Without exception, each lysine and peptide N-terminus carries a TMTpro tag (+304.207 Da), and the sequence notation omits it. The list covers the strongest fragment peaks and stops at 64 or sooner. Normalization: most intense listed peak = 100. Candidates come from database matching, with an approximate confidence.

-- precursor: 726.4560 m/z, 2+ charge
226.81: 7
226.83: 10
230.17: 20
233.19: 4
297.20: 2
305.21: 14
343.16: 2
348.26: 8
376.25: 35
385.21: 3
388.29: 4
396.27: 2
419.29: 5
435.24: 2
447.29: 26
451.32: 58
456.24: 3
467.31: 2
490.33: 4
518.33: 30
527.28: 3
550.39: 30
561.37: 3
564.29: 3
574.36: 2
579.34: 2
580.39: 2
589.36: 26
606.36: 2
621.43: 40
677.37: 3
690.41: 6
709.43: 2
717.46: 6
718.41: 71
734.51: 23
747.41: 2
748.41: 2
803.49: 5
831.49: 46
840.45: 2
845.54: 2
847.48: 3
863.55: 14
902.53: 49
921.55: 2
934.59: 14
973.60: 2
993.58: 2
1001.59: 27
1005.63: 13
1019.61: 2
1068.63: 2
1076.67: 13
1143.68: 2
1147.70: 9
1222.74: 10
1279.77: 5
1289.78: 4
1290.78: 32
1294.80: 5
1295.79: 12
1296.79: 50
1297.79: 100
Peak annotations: 305.21: tag ion, 343.16: internal-AAAE, 348.26: a1, 376.25: b1, 385.21: internal-AAEI, 419.29: a2, 447.29: b2, 451.32: y1, 490.33: a3, 518.33: b3, 550.39: y2, 561.37: a4, 589.36: b4, 621.43: y3, 690.41: a5, 717.46: p-H2O(2+), 718.41: b5, 734.51: y4, 803.49: a6, 831.49: b6, 845.54: y5-H2O, 863.55: y5, 902.53: b7, 934.59: y6, 973.60: a8, 1001.59: b8, 1005.63: y7, 1076.67: y8
Suggested sequence: AAAAEIAVK (99%)
Monoisotopic mass: 1450.9005 Da; Error: -2.1 ppm; Matched intensity: 65%; Bonds covered: 8 of 8; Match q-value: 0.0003

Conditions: Proteins were digested with trypsin. Mass spectrometer: Orbitrap Fusion Lumos.